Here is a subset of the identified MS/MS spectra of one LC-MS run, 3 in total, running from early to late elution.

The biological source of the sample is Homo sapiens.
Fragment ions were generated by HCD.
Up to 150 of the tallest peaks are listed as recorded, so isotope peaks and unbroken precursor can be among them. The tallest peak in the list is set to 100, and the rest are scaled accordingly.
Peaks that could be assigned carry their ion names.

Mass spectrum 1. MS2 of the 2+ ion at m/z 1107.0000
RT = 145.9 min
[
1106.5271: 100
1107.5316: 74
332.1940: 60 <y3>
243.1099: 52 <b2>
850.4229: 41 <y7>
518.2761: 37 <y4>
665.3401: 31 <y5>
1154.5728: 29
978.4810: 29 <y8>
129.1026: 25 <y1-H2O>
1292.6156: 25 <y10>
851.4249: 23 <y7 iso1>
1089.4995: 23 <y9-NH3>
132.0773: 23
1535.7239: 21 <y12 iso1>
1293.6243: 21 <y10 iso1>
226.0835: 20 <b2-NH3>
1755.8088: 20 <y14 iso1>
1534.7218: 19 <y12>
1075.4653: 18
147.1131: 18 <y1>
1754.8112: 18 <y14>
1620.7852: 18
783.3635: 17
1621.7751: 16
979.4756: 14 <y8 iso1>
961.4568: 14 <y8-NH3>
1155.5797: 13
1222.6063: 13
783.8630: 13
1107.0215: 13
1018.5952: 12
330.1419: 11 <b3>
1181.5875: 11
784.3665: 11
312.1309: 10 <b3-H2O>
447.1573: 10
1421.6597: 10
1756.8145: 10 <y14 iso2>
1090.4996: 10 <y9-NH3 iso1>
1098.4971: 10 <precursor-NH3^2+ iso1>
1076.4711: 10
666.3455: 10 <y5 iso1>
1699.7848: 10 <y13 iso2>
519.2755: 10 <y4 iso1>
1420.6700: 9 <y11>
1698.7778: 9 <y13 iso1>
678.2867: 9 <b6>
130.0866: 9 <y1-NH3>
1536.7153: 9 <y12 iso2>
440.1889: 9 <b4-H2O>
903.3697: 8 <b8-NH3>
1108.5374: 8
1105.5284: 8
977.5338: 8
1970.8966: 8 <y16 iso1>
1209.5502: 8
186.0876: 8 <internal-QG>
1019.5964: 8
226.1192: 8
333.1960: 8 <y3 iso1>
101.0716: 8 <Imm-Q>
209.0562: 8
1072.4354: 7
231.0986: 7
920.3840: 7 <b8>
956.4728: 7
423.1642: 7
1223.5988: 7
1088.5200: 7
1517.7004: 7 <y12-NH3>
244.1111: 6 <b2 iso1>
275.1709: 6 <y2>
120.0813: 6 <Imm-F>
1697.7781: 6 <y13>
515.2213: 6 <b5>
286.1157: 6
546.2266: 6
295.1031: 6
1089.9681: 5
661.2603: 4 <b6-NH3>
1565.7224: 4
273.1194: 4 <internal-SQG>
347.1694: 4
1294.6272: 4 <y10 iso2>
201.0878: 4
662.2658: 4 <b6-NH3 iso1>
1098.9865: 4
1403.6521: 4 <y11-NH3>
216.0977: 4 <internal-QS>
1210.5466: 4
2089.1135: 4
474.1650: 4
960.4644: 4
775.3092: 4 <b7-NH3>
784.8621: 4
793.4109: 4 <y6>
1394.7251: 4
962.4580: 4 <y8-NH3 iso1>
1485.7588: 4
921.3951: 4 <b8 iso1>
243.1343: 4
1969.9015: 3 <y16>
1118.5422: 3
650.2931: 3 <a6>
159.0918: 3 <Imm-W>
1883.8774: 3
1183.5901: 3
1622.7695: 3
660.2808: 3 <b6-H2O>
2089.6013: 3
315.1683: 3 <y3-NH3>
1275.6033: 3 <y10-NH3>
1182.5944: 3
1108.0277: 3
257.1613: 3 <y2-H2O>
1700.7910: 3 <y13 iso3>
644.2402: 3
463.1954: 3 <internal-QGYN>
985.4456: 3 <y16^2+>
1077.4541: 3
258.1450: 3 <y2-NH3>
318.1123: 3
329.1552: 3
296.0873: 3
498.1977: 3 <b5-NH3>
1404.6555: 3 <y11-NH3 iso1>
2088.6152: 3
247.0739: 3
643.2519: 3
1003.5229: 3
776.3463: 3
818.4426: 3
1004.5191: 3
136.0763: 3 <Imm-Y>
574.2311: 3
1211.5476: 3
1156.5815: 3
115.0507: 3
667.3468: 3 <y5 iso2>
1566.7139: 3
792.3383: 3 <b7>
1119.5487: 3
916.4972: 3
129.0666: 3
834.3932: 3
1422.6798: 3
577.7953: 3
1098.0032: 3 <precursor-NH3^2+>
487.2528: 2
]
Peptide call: NQSQGYNQWQQGQFWGQK picked at isotope +1 [fairly high]
Modifications: none | Explained intensity: 55% | Order not shown by the fragments: N1-Q2, W9-Q10

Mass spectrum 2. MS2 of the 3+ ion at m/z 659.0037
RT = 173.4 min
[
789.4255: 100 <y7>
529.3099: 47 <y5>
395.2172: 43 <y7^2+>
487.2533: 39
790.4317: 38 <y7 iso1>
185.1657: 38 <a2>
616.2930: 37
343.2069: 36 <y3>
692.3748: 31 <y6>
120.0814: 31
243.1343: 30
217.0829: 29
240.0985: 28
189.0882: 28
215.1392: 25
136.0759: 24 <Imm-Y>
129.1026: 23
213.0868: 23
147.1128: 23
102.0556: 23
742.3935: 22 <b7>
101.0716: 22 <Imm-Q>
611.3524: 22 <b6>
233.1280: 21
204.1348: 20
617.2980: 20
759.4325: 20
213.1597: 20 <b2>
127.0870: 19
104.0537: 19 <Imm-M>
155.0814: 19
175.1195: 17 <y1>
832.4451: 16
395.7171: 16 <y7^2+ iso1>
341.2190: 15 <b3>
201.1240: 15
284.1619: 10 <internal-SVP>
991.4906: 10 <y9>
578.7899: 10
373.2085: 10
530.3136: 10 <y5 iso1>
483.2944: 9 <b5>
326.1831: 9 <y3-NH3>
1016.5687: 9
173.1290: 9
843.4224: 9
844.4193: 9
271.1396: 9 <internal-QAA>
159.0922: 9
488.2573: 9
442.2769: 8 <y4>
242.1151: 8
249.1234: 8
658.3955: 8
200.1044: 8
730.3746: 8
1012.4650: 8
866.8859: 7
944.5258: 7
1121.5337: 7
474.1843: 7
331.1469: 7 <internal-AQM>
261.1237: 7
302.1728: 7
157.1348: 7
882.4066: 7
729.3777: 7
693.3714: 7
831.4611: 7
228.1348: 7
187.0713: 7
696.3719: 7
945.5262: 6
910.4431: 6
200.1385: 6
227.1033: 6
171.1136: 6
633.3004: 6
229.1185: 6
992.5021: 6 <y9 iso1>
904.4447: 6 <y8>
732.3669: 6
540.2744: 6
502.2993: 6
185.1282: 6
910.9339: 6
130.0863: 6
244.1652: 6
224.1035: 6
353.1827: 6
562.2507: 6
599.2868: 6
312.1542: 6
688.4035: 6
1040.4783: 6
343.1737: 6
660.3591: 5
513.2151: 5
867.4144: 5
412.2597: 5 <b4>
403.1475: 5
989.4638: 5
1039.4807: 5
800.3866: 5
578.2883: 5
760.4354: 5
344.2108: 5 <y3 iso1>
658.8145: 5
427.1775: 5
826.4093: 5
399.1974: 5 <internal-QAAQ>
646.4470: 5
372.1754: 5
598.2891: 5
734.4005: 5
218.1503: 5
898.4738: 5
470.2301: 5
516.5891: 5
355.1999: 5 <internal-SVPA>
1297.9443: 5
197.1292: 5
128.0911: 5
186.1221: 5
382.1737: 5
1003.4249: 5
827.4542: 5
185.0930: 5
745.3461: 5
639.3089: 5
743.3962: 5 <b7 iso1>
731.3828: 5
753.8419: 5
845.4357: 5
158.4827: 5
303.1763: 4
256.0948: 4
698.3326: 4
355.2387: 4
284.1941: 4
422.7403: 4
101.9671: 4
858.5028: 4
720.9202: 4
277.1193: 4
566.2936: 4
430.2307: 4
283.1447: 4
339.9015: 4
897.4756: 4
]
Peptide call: LVQAAQMLQ[+0.9840]SDPYSVPAR [fairly high] or LVQAAQMLQSDPYSVPAR picked at isotope +1 [very low]
The 1 Da shift has two readings: isotope or deamidation.
Modifications: deamidation on Q9 | Explained intensity: 37% | Order not shown by the fragments: L1-V2, L8-Q9, P16-A17

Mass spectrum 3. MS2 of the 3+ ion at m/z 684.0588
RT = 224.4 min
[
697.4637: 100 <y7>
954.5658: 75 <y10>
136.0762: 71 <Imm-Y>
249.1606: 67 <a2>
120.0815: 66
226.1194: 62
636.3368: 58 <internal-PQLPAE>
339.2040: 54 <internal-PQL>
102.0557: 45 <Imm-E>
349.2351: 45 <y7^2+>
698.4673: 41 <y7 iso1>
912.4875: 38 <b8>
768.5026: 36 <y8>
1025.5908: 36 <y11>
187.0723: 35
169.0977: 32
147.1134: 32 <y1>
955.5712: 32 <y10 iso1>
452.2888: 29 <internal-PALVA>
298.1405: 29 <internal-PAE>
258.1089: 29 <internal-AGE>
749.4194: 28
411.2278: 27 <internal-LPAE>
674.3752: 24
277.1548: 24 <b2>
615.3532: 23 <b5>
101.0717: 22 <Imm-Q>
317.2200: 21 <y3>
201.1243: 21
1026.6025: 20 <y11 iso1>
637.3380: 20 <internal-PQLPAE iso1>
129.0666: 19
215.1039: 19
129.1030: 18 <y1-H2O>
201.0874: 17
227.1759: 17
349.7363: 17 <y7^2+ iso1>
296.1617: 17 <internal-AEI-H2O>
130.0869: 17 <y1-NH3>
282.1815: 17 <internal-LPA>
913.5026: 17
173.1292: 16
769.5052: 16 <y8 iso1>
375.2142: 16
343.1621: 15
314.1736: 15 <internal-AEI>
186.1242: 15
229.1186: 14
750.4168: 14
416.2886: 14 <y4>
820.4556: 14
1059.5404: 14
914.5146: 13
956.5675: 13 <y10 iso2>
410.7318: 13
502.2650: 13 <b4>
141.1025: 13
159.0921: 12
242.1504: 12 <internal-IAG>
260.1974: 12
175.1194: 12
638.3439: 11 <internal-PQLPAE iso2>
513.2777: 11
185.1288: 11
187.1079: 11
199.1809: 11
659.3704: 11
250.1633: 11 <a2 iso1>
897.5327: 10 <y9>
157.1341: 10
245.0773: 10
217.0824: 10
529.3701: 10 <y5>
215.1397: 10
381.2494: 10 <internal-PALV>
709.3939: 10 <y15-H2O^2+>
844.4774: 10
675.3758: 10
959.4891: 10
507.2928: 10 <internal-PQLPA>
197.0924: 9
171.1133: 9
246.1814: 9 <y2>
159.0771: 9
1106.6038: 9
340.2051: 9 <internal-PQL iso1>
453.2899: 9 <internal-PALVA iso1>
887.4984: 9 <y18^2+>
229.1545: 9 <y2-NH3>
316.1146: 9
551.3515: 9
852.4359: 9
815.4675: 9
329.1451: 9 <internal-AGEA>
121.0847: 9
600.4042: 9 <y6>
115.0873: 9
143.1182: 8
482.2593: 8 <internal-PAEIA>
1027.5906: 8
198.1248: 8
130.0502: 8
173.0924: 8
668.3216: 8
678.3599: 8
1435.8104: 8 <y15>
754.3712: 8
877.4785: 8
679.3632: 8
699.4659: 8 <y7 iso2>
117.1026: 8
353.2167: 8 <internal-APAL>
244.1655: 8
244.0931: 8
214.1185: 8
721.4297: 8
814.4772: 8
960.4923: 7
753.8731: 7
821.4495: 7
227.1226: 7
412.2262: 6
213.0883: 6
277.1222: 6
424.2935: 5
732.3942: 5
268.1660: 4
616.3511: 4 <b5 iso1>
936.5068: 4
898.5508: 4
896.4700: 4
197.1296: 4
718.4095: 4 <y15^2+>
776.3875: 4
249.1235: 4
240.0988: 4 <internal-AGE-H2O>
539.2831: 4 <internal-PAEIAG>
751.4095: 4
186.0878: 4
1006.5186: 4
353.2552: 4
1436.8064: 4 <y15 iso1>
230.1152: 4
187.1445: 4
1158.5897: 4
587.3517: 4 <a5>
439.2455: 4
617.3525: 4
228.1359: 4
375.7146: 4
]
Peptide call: LYPQLPAEIAGEAPALVAVK [high]
Modifications: none | Explained intensity: 57% | Order not shown by the fragments: L1-Y2, P3-Q4, P6-E8